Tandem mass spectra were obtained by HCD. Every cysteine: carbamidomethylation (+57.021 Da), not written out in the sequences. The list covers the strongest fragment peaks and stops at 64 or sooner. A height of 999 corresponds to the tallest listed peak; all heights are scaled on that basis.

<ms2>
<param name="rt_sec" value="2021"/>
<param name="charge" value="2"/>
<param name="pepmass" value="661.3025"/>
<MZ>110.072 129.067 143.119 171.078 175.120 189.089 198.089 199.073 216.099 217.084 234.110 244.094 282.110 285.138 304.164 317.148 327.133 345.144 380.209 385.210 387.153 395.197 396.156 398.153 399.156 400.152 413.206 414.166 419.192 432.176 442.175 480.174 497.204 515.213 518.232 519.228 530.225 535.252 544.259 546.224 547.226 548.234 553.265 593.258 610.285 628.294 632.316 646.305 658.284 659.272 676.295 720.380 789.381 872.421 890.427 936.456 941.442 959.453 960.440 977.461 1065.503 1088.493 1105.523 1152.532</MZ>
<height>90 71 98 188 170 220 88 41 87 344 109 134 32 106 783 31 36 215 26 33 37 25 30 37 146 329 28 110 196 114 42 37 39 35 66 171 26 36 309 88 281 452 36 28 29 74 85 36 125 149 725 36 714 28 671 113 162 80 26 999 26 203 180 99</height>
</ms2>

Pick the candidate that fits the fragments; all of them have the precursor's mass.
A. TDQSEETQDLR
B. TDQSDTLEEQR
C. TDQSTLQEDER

TDQSTLQEDER, option C. Ion matches (b and y): 8 for A, 8 for B and 15 for C.

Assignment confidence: 99%
Labelled peaks: {"y1": 175.120, "a2": 189.089, "int. QS-H2O": 198.089, "b2-H2O": 199.073, "int. QS": 216.099, "b2": 217.084, "int. DQ": 244.094, "y2": 304.164, "a3": 317.148, "b3-H2O": 327.133, "b3": 345.144, "y6^2": 395.197, "b4-H2O": 414.166, "y3": 419.192, "b4": 432.176, "b5-H2O": 515.213, "y4-H2O": 530.225, "y9-H2O^2": 544.259, "y4": 548.234, "y9^2": 553.265, "b6-H2O": 628.294, "b6": 646.305, "y5-H2O": 658.284, "y5-NH3": 659.272, "y5": 676.295, "y6": 789.381, "y7-H2O": 872.421, "y7": 890.427, "y8-H2O": 959.453, "y8-NH3": 960.440, "y8": 977.461, "y9-NH3": 1088.493, "y9": 1105.523}